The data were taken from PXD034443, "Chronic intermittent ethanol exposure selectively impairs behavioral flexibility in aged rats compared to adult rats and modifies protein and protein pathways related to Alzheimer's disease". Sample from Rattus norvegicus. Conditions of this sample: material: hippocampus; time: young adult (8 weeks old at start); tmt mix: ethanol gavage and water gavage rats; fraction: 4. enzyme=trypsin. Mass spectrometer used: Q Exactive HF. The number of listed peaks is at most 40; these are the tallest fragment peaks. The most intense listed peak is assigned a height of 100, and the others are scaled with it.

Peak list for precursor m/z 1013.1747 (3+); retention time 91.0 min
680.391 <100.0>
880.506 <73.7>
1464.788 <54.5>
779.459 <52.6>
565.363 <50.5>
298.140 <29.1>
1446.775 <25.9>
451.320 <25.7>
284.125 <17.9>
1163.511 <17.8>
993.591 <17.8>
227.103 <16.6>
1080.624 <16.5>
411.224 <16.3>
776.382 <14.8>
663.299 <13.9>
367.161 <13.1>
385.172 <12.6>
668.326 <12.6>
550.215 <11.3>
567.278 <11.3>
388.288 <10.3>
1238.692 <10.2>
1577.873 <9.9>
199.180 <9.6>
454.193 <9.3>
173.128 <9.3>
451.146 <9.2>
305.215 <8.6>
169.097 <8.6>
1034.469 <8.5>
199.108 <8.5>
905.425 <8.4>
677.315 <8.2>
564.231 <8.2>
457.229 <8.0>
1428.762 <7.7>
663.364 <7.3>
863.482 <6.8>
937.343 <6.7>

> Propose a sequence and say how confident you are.
- LIDDYGVEEEPAELPEGTSLTVDNK[TMTpro]: confident

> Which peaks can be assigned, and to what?
680.391 y3; 880.506 y5; 1464.788 y11; 779.459 y4; 565.363 y2; 298.140 internal-EPA; 1446.775 y11-H2O; 451.320 y1; 284.125 internal-PEG; 1163.511 b10; 993.591 y6; 227.103 internal-EP; 1080.624 y7; 411.224 internal-PAEL; 776.382 b7; 385.172 internal-PEGT; 1238.692 y9; 1577.873 y12; 199.180 a2; 451.146 internal-DDYG; 305.215 intact tag; 169.097 internal-PA; 1034.469 b9; 199.108 internal-EP-CO; 905.425 b8; 677.315 b6; 457.229 b4; 663.364 y3-NH3; 863.482 y5-NH3

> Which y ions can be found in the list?
y1, y2, y3, y4, y5, y6, y7, y9, y11 and y12.

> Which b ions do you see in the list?
b4, b6, b7, b8, b9 and b10.

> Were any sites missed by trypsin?
No missed sites.